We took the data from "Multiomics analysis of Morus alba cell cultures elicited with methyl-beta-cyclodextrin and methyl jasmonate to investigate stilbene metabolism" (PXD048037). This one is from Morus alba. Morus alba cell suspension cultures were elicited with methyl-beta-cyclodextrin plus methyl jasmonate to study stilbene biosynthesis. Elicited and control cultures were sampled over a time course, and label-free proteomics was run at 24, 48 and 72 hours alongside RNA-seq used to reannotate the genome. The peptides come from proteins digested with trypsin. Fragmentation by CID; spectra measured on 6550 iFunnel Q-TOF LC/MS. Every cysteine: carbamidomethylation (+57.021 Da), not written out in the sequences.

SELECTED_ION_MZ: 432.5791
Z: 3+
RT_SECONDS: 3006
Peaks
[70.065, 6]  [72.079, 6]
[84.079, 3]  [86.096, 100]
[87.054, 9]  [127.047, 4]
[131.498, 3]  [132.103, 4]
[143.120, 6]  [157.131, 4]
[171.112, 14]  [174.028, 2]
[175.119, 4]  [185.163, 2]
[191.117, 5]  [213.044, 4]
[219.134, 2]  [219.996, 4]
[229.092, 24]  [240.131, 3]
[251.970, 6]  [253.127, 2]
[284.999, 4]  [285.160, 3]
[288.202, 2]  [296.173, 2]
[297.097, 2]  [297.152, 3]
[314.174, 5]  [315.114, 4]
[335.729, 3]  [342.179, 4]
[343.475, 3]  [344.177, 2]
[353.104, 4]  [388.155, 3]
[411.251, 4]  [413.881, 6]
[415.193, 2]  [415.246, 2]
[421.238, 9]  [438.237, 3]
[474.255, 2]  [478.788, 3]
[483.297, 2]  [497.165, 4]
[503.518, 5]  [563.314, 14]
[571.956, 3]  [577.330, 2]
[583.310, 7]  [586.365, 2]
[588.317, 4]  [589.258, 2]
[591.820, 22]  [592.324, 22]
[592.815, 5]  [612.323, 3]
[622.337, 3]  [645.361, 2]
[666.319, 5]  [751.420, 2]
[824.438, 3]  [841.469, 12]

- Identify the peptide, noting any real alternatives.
  IGGNLPGVHYIR
ID confidence: very strong, 99%
Could also be: none found

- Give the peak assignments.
  70.065: immonium P, 72.079: immonium V, 86.096: immonium L/I, 143.120: a2+, 171.112: b2+, 175.119: y1+, 229.092: int(GGN), 288.202: y2+, 342.179: b4+, 421.238: y7++, 438.237: b5-NH3+, 563.314: y10++, 583.310: y11-NH3++, 588.317: y4+, 591.820: y11++, 592.324: y11++ isotope, 824.438: y7-NH3+, 841.469: y7+

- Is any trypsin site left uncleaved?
  It has none.

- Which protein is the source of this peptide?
  monodehydroascorbate reductase (NADH) (L484_024220, W9QH91, Morus notabilis), residues 184 to 195.

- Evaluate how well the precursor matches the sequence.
  The calculated value is m/z 432.5788, and the resulting error is +0.7 ppm.